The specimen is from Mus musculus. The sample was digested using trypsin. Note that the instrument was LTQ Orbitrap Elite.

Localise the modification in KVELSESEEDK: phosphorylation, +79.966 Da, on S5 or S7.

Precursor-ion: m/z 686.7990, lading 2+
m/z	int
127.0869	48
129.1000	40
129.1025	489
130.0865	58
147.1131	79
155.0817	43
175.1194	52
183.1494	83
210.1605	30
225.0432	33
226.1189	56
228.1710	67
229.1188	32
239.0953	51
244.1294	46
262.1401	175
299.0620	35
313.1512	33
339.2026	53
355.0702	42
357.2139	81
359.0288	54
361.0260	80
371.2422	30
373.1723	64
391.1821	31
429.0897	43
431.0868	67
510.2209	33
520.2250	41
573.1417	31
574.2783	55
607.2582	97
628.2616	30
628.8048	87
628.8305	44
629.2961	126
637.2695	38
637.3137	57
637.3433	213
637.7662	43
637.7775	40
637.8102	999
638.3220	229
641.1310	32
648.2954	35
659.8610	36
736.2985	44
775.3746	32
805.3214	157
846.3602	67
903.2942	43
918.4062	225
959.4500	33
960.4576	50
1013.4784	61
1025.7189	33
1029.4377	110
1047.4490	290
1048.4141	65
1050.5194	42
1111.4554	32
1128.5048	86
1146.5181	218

The site of modification is S5; the peptide is KVELS[Phospho]ESEEDK. Checked against y5 at 607.2582 and y6 at 736.2985: S5 fits, no fit for S7.

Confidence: near certain, 98%
Peak annotations: 129.1025 = y1-H2O; 130.0865 = y1-NH3; 147.1131 = y1; 210.1605 = b2-H2O; 228.1710 = b2; 229.1188 = internal-VE; 244.1294 = y2-H2O; 262.1401 = y2; 339.2026 = b3-H2O; 357.2139 = b3; 373.1723 = y3-H2O; 391.1821 = y3; 520.2250 = y4; 607.2582 = y5; 637.8102 = prec-H3PO4++; 736.2985 = y6; 805.3214 = y7-H3PO4; 903.2942 = y7; 918.4062 = y8-H3PO4; 1013.4784 = b9-H3PO4; 1047.4490 = y9-H3PO4; 1111.4554 = b9; 1128.5048 = b10-H3PO4; 1146.5181 = y10-H3PO4